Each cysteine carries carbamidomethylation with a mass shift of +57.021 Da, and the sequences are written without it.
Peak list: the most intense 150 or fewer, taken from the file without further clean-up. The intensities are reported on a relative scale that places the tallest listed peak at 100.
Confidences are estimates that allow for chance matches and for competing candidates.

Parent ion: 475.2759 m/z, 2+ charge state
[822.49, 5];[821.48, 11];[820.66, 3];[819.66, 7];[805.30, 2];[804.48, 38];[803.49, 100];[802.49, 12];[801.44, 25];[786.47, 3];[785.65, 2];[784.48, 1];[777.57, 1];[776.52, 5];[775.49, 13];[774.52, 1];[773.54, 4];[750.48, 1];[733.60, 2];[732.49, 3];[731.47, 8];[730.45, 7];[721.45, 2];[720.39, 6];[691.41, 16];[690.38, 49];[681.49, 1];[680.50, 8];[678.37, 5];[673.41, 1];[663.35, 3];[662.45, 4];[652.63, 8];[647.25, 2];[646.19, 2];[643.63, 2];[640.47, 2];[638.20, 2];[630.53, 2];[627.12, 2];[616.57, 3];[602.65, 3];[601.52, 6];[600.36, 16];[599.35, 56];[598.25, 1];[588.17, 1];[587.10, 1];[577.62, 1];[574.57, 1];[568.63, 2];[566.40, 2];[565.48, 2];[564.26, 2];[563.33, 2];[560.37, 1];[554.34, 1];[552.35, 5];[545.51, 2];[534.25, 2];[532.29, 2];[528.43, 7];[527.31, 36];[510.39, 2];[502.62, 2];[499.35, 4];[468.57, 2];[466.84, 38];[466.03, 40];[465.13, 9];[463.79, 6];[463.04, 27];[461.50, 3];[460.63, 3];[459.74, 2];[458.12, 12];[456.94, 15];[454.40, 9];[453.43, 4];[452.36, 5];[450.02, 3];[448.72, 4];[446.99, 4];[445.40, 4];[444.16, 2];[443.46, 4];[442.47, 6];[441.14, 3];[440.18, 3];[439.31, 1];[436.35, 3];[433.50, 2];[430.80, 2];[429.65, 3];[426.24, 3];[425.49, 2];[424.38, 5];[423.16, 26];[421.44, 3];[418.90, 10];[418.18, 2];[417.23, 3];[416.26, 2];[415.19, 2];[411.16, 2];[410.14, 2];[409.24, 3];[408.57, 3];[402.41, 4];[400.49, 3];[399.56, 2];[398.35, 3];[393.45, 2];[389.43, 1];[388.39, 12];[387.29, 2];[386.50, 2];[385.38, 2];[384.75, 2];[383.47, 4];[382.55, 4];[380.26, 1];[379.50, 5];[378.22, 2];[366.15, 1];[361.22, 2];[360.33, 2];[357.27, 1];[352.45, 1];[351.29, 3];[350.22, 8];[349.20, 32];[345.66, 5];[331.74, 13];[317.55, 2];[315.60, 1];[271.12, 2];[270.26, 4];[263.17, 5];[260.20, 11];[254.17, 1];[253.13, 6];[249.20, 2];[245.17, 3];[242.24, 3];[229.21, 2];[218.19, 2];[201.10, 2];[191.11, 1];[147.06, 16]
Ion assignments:
147.06,y1 +K
260.20,y2 +L
423.16,y3 +Y
552.35,y4 +E
418.90,y6++ +RQ
270.26,b2 +LR
398.35,b3 +Q
527.31,b4 +E
690.38,b5 +Y
803.49,b6 +L
331.74,y5-H2O++
253.13,b2-NH3
786.47,b6-NH3
775.49,a6
466.03,parent-H2O++
528.43,b4 isotope
691.41,b5 isotope
804.48,b6 isotope
Putative peptide: LRQEYLK, 0.98
Mods: none
Elemental formula: C43H72N12O12
Monoisotopic mass: 948.5393 Da
Mass error: -2.1 ppm
Explained intensity: 40%
Bonds covered: 6 of 6
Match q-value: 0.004
Protein's organism: Bacillus subtilis
Precursor neutral mass: 948.537 Da

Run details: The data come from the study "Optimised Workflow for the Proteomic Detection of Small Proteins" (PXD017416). Sample origin: Bacillus subtilis subsp. subtilis str. 168. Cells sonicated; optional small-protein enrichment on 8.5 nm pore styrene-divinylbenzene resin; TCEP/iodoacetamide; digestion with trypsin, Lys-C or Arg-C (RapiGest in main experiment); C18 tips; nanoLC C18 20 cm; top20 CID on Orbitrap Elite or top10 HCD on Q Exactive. Conditions of this sample: strain: 168 trp+; material: cells (intracellular proteins); extract: Lys-C digest; method: LTQ Orbitrap Elite, CID. Protein digestion was performed with trypsin. The data were collected using CID fragmentation. Fragment masses are of low resolution, good to about 0.5 m/z.